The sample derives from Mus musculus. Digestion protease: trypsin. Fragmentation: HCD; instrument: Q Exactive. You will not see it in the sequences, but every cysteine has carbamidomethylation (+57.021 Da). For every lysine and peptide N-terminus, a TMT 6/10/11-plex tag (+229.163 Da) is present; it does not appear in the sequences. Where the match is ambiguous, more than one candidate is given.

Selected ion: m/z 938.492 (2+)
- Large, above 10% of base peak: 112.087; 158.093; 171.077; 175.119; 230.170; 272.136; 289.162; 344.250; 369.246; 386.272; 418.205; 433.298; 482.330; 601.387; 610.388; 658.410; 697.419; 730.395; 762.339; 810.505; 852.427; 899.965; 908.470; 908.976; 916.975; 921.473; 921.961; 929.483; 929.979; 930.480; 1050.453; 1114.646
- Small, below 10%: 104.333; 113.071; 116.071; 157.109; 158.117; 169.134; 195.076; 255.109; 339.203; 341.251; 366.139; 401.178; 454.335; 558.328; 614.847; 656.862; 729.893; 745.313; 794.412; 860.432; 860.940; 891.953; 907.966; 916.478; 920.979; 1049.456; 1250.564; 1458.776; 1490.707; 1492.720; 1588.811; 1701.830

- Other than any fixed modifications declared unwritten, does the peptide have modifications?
  No, none to report.

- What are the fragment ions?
  - Imm-R-NH3, 112.09
- y1-H2O, 157.11
- y1-NH3, 158.09
- y1, 175.12
- cleaved tag, 230.17
- y2-NH3, 272.14
- y2, 289.16
- b1, 386.27
- y3-NH3, 401.18
- y3, 418.21
- b2-NH3, 482.33
- b3-NH3, 610.39
- b9++, 614.85
- b10-NH3++, 656.86
- b4-NH3, 697.42
- b11++, 729.89
- y6-NH3, 745.31
- y6, 762.34
- b12++, 794.41
- b5-NH3, 810.51
- parent-H2O++, 929.48
- parent-NH3++, 929.98
- parent-NH3++ 13C, 930.48
- y9, 1049.46
- b8, 1114.65
- b11, 1458.78
- y13, 1490.71

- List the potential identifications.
  RLQSIGTENTEENR (almost certain)

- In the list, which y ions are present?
  y1, y2, y3, y6, y9 and y13.

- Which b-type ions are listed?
  b1, b8, b9, b11 and b12.